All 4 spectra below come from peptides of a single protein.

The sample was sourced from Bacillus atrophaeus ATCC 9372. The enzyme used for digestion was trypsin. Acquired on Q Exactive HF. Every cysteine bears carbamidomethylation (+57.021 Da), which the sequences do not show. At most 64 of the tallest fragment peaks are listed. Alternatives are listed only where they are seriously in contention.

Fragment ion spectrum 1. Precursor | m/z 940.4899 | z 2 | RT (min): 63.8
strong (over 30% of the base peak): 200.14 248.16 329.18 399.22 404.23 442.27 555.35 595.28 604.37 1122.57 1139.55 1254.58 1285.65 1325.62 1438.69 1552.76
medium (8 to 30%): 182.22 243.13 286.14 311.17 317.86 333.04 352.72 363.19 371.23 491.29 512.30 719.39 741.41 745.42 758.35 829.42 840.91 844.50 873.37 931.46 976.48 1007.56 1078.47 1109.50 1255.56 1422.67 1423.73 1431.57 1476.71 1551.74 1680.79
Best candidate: AKEIIADYEQDLKDTK
P(correct): 0.99
Peak annotations: y11 1325.62, y12 1438.69, y10 1254.58, b2 200.14, b3 329.18, b5 555.35, b4 442.27, y5 604.37, y2 248.16, y9 1139.55, y3 363.19, y14++ 840.91, b3-H2O 311.17, y8 976.48, y4 491.29, b7 741.41, int(KEI) 371.23, y6 719.39, int(EI) 243.13
Likely also present: AKEEHYDYVILDTAGR (2+), giving y4 404.23, b5 595.28, y7 745.42, b6 758.35, b7 873.37, y11 1285.65, b12 1476.71, y13 1551.74, y14 1680.79

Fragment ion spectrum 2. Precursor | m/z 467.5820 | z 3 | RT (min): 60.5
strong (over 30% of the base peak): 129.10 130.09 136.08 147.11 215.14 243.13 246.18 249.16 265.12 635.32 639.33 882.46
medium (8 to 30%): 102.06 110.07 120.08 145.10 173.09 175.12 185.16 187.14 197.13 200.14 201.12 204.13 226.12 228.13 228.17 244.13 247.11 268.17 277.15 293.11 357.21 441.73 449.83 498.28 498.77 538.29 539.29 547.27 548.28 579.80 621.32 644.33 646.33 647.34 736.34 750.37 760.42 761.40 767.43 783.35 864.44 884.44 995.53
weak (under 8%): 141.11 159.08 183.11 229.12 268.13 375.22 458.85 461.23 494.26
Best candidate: IEYLDKTYEVK
P(correct): 0.99
Peak annotations: y1-H2O 129.10, imm. Y 136.08, a2 215.14, y1 147.11, y7 882.46, y2 246.18, int(YL-CO) 249.16, b2 243.13, int(TY) 265.12, y1-NH3 130.09, y5 639.33, y10-H2O++ 635.32, y8 995.53, y9++ 579.80, y6 767.43, int(EY) 293.11, y4 538.29, y10++ 644.33, y8++ 498.28, y5-H2O 621.32, imm. E 102.06, int(TY-H2O) 247.11, y2-H2O 228.17, int(YL) 277.15, y3-H2O 357.21, y7++ 441.73, y7-H2O 864.44, int(LD-CO) 201.12, int(LD) 229.12, y3 375.22

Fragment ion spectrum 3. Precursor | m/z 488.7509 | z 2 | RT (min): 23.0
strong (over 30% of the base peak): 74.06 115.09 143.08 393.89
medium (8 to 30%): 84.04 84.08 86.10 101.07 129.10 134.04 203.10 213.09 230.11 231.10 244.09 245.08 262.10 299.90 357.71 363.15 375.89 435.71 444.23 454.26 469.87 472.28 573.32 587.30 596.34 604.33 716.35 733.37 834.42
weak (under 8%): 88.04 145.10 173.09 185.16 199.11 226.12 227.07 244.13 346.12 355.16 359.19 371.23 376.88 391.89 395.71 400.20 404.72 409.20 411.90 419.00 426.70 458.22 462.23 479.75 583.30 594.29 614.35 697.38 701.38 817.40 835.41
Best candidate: AATEKLTQD
P(correct): 0.99
Peak annotations: a2 115.09, b2 143.08, imm. T 74.06, y1 134.04, y5 604.33, imm. E-H2O 84.04, y2-NH3 245.08, int(TEKL) 472.28, y7 834.42, imm. L/I 86.10, y2-H2O 244.09, int(TE) 231.10, imm. Q 101.07, y2 262.10, int(TE-CO) 203.10, imm. K-NH3 84.08, y6 733.37, b6-H2O 596.34, y5-NH3 587.30, y3 363.15, int(TQ) 230.11, y8-H2O++ 444.23, y6-NH3 716.35, int(TE-H2O) 213.09, imm. D 88.04, b6 614.35, int(TEK) 359.19, y7-NH3++ 409.20, b3 244.13, int(AT) 173.09, b4-H2O 355.16, y4-H2O 458.22, p-H2O++ 479.75, b3-H2O 226.12, y3-NH3 346.12, y7-NH3 817.40, int(EKL) 371.23, int(AT-CO) 145.10

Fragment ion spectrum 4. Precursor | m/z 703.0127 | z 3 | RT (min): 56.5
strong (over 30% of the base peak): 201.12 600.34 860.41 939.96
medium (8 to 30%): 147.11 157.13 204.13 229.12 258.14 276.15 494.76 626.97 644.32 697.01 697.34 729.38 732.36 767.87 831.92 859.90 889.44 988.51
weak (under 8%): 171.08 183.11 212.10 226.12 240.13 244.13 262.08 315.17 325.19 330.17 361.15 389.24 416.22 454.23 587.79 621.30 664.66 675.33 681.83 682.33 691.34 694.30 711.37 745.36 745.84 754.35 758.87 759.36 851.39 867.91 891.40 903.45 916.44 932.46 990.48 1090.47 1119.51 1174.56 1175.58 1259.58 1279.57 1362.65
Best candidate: DITDKATSTGEKMEPNIEK
P(correct): 0.99
Peak annotations: a2 201.12, y17++ 939.96, y5 600.34, y7 860.41, y17+++ 626.97, b2 229.12, y14++ 767.87, y1 147.11, p-NH3+++ 697.34, y15++ 831.92, y16++ 889.44, y2-H2O 258.14, y2 276.15, y6 729.38, p-H2O+++ 697.01, b16++ 859.90, y13++ 732.36, y8++ 494.76, y8 988.51, b6 644.32, b14++ 754.35, int(PN) 212.10, y6-H2O 711.37, y18+++ 664.66, b17++ 916.44, int(TDKA) 416.22, y10 1174.56, b7 745.36, b11 1119.51, int(DKA) 315.17, y14-NH3++ 759.36, y12++ isotope 682.33, int(EPNI) 454.23, y3 389.24, int(PNI) 325.19, int(DK) 244.13, y12++ 681.83, b16-NH3++ 851.39, b10 990.48, y12 1362.65, b3 330.17, b14-NH3++ 745.84, y14-H2O++ 758.87, y10++ 587.79

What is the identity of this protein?
Iron hydroxamate-binding lipoprotein (BATR1942_19455, A0ABM5M3R6).

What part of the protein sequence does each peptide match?
IEYLDKTYEVK (41-51), DITDKATSTGEKMEPNIEK (92-110), AKEIIADYEQDLKDTK (166-181), AATEKLTQD (309-317).

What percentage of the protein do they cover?
Together they cover 55 out of 317 residues (17%).